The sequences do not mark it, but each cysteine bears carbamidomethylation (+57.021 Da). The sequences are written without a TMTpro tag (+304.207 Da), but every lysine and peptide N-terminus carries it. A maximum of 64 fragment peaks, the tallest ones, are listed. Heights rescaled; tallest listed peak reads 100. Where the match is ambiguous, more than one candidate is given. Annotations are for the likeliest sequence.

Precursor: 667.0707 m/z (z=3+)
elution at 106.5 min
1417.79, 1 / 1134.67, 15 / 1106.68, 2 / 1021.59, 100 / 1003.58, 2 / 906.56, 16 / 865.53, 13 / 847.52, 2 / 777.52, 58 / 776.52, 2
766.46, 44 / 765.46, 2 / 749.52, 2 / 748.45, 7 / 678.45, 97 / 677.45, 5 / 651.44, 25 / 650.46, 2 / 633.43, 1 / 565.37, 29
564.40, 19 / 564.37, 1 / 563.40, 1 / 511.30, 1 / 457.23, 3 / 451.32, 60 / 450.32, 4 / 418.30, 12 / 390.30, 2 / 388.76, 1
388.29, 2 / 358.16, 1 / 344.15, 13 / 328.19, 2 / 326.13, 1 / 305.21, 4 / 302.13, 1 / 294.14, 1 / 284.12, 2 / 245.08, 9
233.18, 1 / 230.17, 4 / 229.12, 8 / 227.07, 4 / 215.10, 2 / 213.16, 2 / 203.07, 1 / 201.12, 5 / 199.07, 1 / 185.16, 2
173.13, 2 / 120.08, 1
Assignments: 120.08: imm(F), 173.13: internal SL-CO, 185.16: internal LV-CO, 201.12: internal SL, 203.07: internal DS, 213.16: internal LV, 215.10: internal VD, 227.07: internal ED-H2O, 229.12: internal VE, 245.08: internal ED, 284.12: internal VDS-H2O, 302.13: internal VDS, 305.21: tag ion, 326.13: internal VED-H2O, 328.19: internal DLV, 344.15: internal VED, 358.16: internal EDL, 390.30: a1, 418.30: b1, 451.32: y1, 457.23: internal LVED, 564.40: y2, 565.37: b2, 633.43: y3-H2O, 650.46: a3, 651.44: y3, 678.45: b3, 748.45: y4-H2O, 749.52: a4, 766.46: y4, 777.52: b4, 847.52: y5-H2O, 865.53: y5, 906.56: b5, 1003.58: b6-H2O, 1021.59: b6, 1106.68: a7, 1134.67: b7, 1417.79: b10-H2O
Proposed sequence: LFLVEDLVDSLK
Posterior probability: 99%
Not ruled out: none in contention
Molecular formula: C81[13C]14H157N15[15N]4O26 | Calculated monoisotopic mass: 1998.1898 Da | Mass error: +0.2 ppm | Intensity explained: 95% | Neutral mass: 1998.190 Da | Stretches of unproven order: none

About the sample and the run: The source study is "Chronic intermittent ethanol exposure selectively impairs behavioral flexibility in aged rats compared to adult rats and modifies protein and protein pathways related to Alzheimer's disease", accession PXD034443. The analysed material came from Rattus norvegicus. Sample conditions: material: hippocampus; time: young adult (8 weeks old at start); tmt mix: ethanol gavage and water gavage rats; fraction: 13. Digestion: trypsin. Run on Q Exactive HF.